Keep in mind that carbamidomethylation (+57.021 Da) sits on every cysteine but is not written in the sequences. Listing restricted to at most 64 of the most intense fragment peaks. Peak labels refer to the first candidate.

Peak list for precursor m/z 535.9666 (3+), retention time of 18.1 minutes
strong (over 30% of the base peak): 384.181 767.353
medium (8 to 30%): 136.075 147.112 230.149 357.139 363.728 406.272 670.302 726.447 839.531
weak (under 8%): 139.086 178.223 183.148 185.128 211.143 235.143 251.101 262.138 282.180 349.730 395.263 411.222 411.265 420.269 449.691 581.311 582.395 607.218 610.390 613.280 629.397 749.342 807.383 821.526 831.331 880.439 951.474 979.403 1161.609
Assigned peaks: 147.112 is y1 +K, 411.222 is y3 +TY, 613.280 is y5 +SD, 670.302 is y6 +G, 767.353 is y7 +P, 384.181 is y7²⁺, 880.439 is y8 +L, 951.474 is y9 +A, 1161.609 is y11 +PL, 581.311 is y11²⁺, 230.149 is b2 +TK, 726.447 is b7, 363.728 is b7²⁺, 839.531 is b8 +L, 420.269 is b8²⁺, 749.342 is y7-H2O, 821.526 is b8-H2O, 411.265 is b8-H2O²⁺, 183.148 is int PL-CO, 185.128 is int LA, 211.143 is int PL, 282.180 is int PLA, 357.139 is int PGSD, 395.263 is int PLAL, 136.075 is immonium Y
Candidate: TKSKPLALPGSDTYK
Match confidence: secure, 99%
Alternative assignments: none found
Elemental formula: C72H120N18O23; Bonds covered: 9 of 14; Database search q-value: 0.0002; Taxon: Mycolicibacterium smegmatis; Neutral mass: 1604.878 Da; Residues whose order the peaks leave open: T1-K2, S3-K4, P5-L6, S11-D12, T13-Y14

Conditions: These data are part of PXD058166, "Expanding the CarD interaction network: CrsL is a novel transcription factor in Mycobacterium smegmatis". Sample: Mycolicibacterium smegmatis. Proteins were subjected to digestion with trypsin. Fragmentation by HCD; spectra measured on Orbitrap Fusion Lumos.